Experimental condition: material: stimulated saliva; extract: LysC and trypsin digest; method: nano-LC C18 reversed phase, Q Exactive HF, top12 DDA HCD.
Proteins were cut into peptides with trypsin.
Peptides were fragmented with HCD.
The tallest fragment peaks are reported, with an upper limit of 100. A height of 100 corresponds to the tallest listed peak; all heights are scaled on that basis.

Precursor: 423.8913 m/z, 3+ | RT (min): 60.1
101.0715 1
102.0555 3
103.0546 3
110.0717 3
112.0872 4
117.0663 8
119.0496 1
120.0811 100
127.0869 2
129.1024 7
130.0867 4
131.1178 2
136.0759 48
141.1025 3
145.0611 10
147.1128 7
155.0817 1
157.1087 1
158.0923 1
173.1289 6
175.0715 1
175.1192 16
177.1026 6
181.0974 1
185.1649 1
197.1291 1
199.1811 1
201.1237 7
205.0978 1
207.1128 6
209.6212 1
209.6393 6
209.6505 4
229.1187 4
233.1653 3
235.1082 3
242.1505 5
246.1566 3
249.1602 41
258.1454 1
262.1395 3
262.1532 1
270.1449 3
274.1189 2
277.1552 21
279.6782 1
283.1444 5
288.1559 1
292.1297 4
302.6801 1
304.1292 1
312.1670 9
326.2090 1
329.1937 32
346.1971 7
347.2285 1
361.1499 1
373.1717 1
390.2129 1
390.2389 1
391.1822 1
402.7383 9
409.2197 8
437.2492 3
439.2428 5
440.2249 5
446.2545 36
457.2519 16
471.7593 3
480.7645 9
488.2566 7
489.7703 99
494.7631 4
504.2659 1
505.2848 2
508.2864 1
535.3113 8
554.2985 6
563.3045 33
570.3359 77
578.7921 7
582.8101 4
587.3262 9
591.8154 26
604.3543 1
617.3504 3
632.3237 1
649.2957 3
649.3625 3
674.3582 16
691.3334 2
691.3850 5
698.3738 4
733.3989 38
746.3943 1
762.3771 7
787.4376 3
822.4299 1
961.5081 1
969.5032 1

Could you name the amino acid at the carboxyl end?
Arginine (R)

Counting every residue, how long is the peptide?
12 residues long.

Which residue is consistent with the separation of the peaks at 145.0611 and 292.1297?
Subtraction gives 147.0686, which matches the residue mass of phenylalanine (F) (147.0684).

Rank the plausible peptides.
SGFSSISVSRSR
Probability: 99%

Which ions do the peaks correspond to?
imm F = 120.0811 | y9++ = 489.7703 | y8++ = 446.2545 | y10++ = 563.3045 | y11++ = 591.8154 | y1+ = 175.1192 | y6-NH3+ = 674.3582 | b2+ = 145.0611 | y9-H2O++ = 480.7645 | y7++ = 402.7383 | y5-NH3+ = 587.3262 | a2+ = 117.0663 | y6++ = 346.1971 | SI internal = 201.1237 | y4-NH3+ = 488.2566 | SI-CO internal = 173.1289 | GF-CO internal = 177.1026 | y10-H2O++ = 554.2985 | FS-CO internal = 207.1128 | y6+ = 691.3850 | y11-H2O++ = 582.8101 | imm R-NH3 = 112.0872 | b3+ = 292.1297 | y7-NH3+ = 787.4376 | FS internal = 235.1082 | SSI-H2O internal = 270.1449 | y8-H2O++ = 437.2492 | y4+ = 505.2848 | b3-H2O+ = 274.1189 | y9-NH3+ = 961.5081 | y1-NH3+ = 158.0923 | GF internal = 205.0978 | y2+ = 262.1532 | y5+ = 604.3543 | y1-H2O+ = 157.1087 | SSI internal = 288.1559 | SS internal = 175.0715 | y5++ = 302.6801 | b4-H2O+ = 361.1499